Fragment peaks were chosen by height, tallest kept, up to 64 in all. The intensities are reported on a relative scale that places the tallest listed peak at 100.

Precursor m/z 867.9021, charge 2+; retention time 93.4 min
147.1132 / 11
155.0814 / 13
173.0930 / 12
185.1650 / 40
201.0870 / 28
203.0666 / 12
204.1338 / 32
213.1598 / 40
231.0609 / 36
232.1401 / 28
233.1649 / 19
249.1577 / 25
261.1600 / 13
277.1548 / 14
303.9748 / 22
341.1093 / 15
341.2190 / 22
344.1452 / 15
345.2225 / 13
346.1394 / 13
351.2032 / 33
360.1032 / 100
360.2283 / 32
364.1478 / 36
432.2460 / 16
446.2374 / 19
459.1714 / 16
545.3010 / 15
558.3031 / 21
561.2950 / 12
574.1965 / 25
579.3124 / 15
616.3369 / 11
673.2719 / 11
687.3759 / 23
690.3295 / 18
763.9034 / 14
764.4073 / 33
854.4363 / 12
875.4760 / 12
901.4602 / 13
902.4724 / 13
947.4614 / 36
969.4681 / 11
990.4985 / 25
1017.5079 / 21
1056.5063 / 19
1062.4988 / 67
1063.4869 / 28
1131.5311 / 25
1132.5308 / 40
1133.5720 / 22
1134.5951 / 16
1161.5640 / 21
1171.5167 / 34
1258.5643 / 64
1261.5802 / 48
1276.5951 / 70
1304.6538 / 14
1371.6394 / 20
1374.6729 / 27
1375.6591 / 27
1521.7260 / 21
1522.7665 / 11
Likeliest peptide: EAYLSDSDFQDIFGK
Match confidence: fairly high, 90%
Calculated monoisotopic mass: 1733.7784 Da
Precursor error: +6.5 ppm
Matched intensity: 22%
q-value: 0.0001
Protein's organism: Bos taurus
Order taken from the database: E1-A2, F9-Q10, D11-I12
Ion assignments:
147.1132 / 11 [y1]
155.0814 / 13 [n/a]
173.0930 / 12 [a2]
185.1650 / 40 [n/a]
201.0870 / 28 [b2]
203.0666 / 12 [n/a]
204.1338 / 32 [y2]
213.1598 / 40 [n/a]
231.0609 / 36 [n/a]
232.1401 / 28 [n/a]
233.1649 / 19 [n/a]
249.1577 / 25 [n/a]
261.1600 / 13 [n/a]
277.1548 / 14 [n/a]
303.9748 / 22 [n/a]
341.1093 / 15 [n/a]
341.2190 / 22 [n/a]
344.1452 / 15 [n/a]
345.2225 / 13 [n/a]
346.1394 / 13 [b3-H2O]
351.2032 / 33 [y3]
360.1032 / 100 [n/a]
360.2283 / 32 [n/a]
364.1478 / 36 [b3]
432.2460 / 16 [n/a]
446.2374 / 19 [n/a]
459.1714 / 16 [n/a]
545.3010 / 15 [n/a]
558.3031 / 21 [n/a]
561.2950 / 12 [y5-H2O]
574.1965 / 25 [n/a]
579.3124 / 15 [y5]
616.3369 / 11 [n/a]
673.2719 / 11 [n/a]
687.3759 / 23 [n/a]
690.3295 / 18 [n/a]
763.9034 / 14 [n/a]
764.4073 / 33 [n/a]
854.4363 / 12 [y7]
875.4760 / 12 [n/a]
901.4602 / 13 [n/a]
902.4724 / 13 [n/a]
947.4614 / 36 [n/a]
969.4681 / 11 [y8]
990.4985 / 25 [n/a]
1017.5079 / 21 [n/a]
1056.5063 / 19 [y9]
1062.4988 / 67 [n/a]
1063.4869 / 28 [n/a]
1131.5311 / 25 [n/a]
1132.5308 / 40 [n/a]
1133.5720 / 22 [n/a]
1134.5951 / 16 [n/a]
1161.5640 / 21 [n/a]
1171.5167 / 34 [y10]
1258.5643 / 64 [y11]
1261.5802 / 48 [n/a]
1276.5951 / 70 [n/a]
1304.6538 / 14 [n/a]
1371.6394 / 20 [y12]
1374.6729 / 27 [n/a]
1375.6591 / 27 [n/a]
1521.7260 / 21 [n/a]
1522.7665 / 11 [n/a]

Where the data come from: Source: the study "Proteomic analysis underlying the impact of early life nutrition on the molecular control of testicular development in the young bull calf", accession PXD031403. The sample was prepared from Bos taurus. Sample details: material: testes parenchyma. Digested with trypsin. Fragmentation: HCD; instrument: Q Exactive.